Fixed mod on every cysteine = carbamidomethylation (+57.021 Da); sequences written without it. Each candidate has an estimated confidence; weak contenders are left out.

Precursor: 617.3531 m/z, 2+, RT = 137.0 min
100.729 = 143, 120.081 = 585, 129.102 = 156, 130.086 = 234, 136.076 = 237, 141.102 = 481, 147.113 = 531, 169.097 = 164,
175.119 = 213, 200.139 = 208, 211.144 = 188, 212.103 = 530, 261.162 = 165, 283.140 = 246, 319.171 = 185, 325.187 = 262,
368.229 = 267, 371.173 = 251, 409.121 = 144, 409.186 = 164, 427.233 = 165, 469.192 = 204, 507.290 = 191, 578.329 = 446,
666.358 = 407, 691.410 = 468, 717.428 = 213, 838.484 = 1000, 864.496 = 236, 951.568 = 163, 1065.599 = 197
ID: APNIFIANFVK 99%
Formula: C60H92N14O14
Precursor mass error: -0.1 ppm
Explained intensity: 64%
Residues whose order the peaks leave open: A1-P2, N8-V10
Assigned peaks:
100.729 = 143 [none], 120.081 = 585 [F immonium], 129.102 = 156 [y1-H2O], 130.086 = 234 [y1-NH3], 136.076 = 237 [none], 141.102 = 481 [a2], 147.113 = 531 [y1], 169.097 = 164 [b2],
175.119 = 213 [none], 200.139 = 208 [none], 211.144 = 188 [none], 212.103 = 530 [internal PN], 261.162 = 165 [internal IF], 283.140 = 246 [b3], 319.171 = 185 [none], 325.187 = 262 [internal PNI],
368.229 = 267 [none], 371.173 = 251 [none], 409.121 = 144 [none], 409.186 = 164 [none], 427.233 = 165 [none], 469.192 = 204 [none], 507.290 = 191 [y4], 578.329 = 446 [y5],
666.358 = 407 [none], 691.410 = 468 [y6], 717.428 = 213 [none], 838.484 = 1000 [y7], 864.496 = 236 [none], 951.568 = 163 [y8], 1065.599 = 197 [y9]

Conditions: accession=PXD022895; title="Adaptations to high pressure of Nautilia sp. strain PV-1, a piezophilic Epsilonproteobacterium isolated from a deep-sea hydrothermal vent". Sample organism: Nautilia sp. PV-1. The study examines how hydrostatic pressure affects protein expression in a piezophilic, thermophilic, chemolithoautotrophic deep-sea vent bacterium. Cells were grown in a high-pressure continuous culture at high pressure (20 MPa) and low pressure, and in low-pressure batch culture, and compared by label-free spectral-counting proteomics with two biological and two technical replicates. Sample details: strain: PV-1; material: cells; genome: NZ_CP026530. Enzyme used for proteolysis: trypsin. For these measurements the instrument was Q Exactive HF.